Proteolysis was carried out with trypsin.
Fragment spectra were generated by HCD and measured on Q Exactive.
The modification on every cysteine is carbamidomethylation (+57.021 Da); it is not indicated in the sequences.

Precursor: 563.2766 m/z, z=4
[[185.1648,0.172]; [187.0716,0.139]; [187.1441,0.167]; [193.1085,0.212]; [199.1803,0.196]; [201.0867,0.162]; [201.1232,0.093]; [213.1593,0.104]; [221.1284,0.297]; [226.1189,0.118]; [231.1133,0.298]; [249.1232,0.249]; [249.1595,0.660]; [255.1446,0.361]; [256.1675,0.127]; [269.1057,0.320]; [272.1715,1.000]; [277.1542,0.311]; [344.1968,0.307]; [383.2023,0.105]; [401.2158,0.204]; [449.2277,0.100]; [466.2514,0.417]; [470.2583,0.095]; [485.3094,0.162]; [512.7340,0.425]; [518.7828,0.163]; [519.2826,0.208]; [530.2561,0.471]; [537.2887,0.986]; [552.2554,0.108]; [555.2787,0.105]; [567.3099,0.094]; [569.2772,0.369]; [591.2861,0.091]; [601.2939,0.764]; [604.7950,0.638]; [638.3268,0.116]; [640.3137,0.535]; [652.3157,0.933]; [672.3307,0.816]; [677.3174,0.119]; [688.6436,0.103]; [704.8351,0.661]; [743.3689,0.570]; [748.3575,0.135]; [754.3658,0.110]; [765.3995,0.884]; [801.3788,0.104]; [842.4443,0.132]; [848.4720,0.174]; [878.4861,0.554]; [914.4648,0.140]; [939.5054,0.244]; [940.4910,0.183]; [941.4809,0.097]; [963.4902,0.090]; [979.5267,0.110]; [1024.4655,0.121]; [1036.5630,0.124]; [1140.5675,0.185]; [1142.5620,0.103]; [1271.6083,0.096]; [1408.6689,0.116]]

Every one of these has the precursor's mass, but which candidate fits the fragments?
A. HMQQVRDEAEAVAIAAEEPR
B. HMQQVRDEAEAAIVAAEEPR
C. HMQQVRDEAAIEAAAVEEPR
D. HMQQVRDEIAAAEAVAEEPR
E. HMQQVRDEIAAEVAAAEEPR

E - HMQQVRDEIAAEVAAAEEPR.

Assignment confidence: near certain
Peak labels: 272.1715 -> y2; 401.2158 -> y3; 530.2561 -> y4; 601.2939 -> y5; 672.3307 -> y6; 743.3689 -> y7; 842.4443 -> y8; 269.1057 -> b2; 1024.4655 -> b8; 512.7340 -> b8++; 569.2772 -> b9++; 604.7950 -> b10++; 640.3137 -> b11++; 1408.6689 -> b12; 704.8351 -> b12++; 754.3658 -> b13++; 255.1446 -> y2-NH3; 383.2023 -> y3-H2O; 201.0867 -> internal-AE; 256.1675 -> internal-IAA